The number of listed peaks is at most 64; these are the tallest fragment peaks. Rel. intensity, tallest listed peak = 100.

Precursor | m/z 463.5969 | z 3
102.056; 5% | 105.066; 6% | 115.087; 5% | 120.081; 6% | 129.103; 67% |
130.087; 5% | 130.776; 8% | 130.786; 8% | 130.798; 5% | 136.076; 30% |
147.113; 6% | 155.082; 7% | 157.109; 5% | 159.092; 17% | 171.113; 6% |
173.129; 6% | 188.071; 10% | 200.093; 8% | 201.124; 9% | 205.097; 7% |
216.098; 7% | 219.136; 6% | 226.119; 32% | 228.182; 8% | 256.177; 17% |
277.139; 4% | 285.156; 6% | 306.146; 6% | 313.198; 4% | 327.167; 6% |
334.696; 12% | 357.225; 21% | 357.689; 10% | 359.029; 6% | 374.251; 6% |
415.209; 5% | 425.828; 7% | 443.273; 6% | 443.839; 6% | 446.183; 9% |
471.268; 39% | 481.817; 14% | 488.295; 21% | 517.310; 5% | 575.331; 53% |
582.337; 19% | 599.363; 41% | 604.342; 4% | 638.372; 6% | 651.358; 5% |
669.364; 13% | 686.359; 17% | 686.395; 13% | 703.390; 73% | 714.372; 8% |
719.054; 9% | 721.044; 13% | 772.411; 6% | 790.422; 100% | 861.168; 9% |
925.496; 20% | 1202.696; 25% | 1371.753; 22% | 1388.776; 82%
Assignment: RVTNKSQIRTW [high]
Mods: none | Formula: C60H101N21O17 | Precursor error: +0.3 ppm | Share of listed intensity explained: 56% | Source protein: Replication protein A 70 kDa DNA-binding subunit (RPA1, P27694) | Species: Homo sapiens | Neutral mass: 1387.769 Da
Peak labels: 120.081 b2-NH3++ | 159.092 immonium W | 173.129 int(VT-CO) | 201.124 int(VT) | 205.097 y1+ | 216.098 int(TN) | 228.182 a2+ | 256.177 b2+ | 306.146 y2+ | 334.696 b6-H2O++ | 357.225 b3+ | 443.273 a4+ | 471.268 b4+ | 575.331 y4+ | 582.337 b5-NH3+ | 599.363 b5+ | 669.364 b6-NH3+ | 686.359 y5-NH3+ | 686.395 b6+ | 703.390 y5+ | 772.411 y6-H2O+ | 790.422 y6+ | 1388.776 p+

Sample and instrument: The sample under study is from Homo sapiens. These are peptides measured without any protease digest. MS/MS acquired on Q Exactive HF.